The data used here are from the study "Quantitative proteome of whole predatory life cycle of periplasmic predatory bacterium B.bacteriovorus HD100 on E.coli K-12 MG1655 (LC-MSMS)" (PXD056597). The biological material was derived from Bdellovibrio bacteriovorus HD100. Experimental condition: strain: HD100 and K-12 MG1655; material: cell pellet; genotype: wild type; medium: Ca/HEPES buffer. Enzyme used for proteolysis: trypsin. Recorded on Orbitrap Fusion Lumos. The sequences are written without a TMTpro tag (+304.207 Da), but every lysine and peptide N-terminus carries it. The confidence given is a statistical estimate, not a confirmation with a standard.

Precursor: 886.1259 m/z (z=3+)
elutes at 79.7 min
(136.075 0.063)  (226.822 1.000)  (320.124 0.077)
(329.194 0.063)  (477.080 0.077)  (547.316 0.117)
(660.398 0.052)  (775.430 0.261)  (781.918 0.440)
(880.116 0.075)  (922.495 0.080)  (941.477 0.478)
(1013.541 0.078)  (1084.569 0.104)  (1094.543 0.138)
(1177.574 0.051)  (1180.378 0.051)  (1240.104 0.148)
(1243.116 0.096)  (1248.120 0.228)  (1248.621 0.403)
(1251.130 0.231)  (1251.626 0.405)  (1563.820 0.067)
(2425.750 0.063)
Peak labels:
y17^2+	941.477
y14^2+	781.918
b5	775.430
b8	1094.543
b3	547.316
y10-NH3	1084.569
b6	922.495
y9-NH3	1013.541
int DFG	320.124
p-H2O^3+	880.116
immonium Y	136.075
y3-H2O	329.194
b4	660.398
Sequence: GANLDFGDYGLQAVEEGRLTAR
Match confidence: weak
Other possibilities: nothing close
Precursor neutral mass: 2655.356 Da